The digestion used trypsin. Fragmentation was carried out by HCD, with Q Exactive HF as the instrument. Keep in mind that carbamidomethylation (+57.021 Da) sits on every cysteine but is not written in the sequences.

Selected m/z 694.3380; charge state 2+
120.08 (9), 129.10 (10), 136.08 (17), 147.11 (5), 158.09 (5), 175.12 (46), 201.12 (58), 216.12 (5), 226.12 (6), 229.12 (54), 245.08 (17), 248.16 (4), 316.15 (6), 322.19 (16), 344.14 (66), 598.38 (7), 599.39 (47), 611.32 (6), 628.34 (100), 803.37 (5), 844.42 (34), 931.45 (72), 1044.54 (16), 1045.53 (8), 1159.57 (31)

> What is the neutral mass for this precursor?
Mass (neutral) 1386.661 Da, computed as (m/z − 1.00728) × 2.

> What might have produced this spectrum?
VEDISSEPQVER
Confidence: very high

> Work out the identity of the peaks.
{"y(1)-NH3": 158.09, "y(1)": 175.12, "a(2)": 201.12, "internal-PQ": 226.12, "b(2)": 229.12, "internal-ED": 245.08, "a(3)": 316.15, "b(3)": 344.14, "y(5)-NH3": 611.32, "y(5)": 628.34, "y(7)": 844.42, "y(8)": 931.45, "y(9)": 1044.54}

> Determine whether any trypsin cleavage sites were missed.
The peptide contains none.